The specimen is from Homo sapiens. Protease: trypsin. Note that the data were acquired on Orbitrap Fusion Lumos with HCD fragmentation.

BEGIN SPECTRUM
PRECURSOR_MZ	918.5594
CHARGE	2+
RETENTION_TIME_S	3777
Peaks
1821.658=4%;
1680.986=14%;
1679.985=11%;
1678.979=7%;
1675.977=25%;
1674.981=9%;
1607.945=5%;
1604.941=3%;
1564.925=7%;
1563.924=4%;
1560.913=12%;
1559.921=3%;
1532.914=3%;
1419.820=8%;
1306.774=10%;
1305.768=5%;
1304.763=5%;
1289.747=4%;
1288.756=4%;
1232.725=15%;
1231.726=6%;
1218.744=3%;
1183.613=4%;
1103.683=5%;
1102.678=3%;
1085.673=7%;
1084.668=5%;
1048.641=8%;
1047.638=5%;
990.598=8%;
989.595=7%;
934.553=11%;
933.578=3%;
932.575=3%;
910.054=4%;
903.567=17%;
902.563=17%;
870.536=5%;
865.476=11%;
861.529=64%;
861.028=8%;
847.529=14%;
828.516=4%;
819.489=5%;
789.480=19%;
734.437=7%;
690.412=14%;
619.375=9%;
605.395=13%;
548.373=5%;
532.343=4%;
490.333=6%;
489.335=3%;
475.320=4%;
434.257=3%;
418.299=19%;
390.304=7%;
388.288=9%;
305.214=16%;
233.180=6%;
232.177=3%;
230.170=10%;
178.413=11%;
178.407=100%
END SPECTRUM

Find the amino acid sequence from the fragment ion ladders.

With m/z 918.5594 and charge 2+, the precursor has a neutral mass of 1835.104 Da.

y-ion series, C-terminus onward, starting at 19.018 (water plus a proton):
y2 548.373: +529.355 = a mass that would fit K(+304.21) + P
y3 605.395: +57.022 = G
y4 734.437: +129.042 = E
y5 847.529: +113.092 = L/I
y6 934.553: +87.024 = S
y7 1047.638: +113.085 = L/I
From the last y ion up to MH+: 788.47 = unidentified residues

b-ion series, N-terminus onward, starting at 1.007 (a proton):
b1 418.299: +417.292 = L/I with the terminal +304.21
b2 475.320: +57.021 = G
b3 532.343: +57.023 = G
b4 619.375: +87.032 = S
b5 690.412: +71.037 = A
b6 789.480: +99.068 = V
b7 902.563: +113.083 = L/I
b8 989.595: +87.032 = S
b9 1102.678: +113.083 = L/I
b10 1231.726: +129.048 = E
b11 1288.756: +57.030 = G
From the last b ion to the whole peptide (MH+, less water): 529.34 = a mass that would fit K(+304.21) + P

Sequence with mass gaps: [TMTpro]-LGGSAVLSLEG{529.355}. Each L may be isoleucine.

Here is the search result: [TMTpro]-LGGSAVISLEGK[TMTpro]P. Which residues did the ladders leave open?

529.355 Da is K[TMTpro]P, whose residues add up to 529.355.
The whole peptide comes to 1835.101 Da, against 1835.104 measured.

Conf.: near certain, 99%
Identified fragments: b6+ 789.480, b1+ 418.299, b7+ 13C 903.567, b7+ 902.563, whole tag 305.214, y5+ 847.529, b5+ 690.412, y3+ 605.395, y6+ 934.553, b4+ 619.375, b12++ 861.028, b8+ 13C 990.598, b8+ 989.595, a1+ 390.304, y4+ 734.437, b9-H2O+ 13C 1085.673, b10+ 1231.726, b9-H2O+ 1084.668, y7+ 1047.638, y2+ 548.373, b3+ 532.343, b2+ 475.320, prec-NH3++ 910.054, b11+ 1288.756, b9+ 1102.678